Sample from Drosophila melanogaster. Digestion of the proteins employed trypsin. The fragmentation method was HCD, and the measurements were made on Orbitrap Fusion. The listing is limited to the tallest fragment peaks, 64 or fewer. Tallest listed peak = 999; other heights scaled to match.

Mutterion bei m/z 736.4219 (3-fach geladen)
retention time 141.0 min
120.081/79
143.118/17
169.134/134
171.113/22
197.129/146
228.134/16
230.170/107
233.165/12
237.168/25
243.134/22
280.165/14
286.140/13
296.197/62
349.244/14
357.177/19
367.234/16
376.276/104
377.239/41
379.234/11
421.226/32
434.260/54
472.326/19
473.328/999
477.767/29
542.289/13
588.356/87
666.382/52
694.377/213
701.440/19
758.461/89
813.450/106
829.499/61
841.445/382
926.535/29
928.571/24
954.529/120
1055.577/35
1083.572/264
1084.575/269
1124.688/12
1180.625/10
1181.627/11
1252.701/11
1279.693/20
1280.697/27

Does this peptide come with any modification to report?
Yes (a TMT 6/10/11-plex tag on the N-terminus and a TMT 6/10/11-plex tag on K16).

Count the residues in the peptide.
The peptide is 16 residues long.

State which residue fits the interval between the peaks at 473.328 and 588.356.
The spacing comes out at 115.028. That corresponds to aspartate (D), residue mass 115.027.

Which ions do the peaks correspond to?
473.328 → y2
841.445 → b5
1084.575 → b7+i
1083.572 → b7
694.377 → b4
197.129 → internal-PV
169.134 → internal-PV-28
954.529 → b6
230.170 → cleaved tag
813.450 → a5
376.276 → y1
758.461 → y5
588.356 → y3
120.081 → Imm-F
296.197 → internal-PVV
829.499 → y6
434.260 → b2
666.382 → a4
377.239 → b1
1055.577 → a7
926.535 → a6
1280.697 → b9+i
237.168 → y2^2
928.571 → y7
171.113 → internal-VA
243.134 → internal-IE
1279.693 → b9
701.440 → y4
357.177 → internal-AGLD
143.118 → internal-VA-28
228.134 → internal-VAG
367.234 → internal-PVVA
349.244 → a1
286.140 → internal-GLD
1124.688 → y9
1181.627 → b8+i
1180.625 → b8

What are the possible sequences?
[TMT6plex]-FGPYFIEPVVAGLDPK[TMT6plex]
Chance of being right: 99%
Lower-ranked matches: none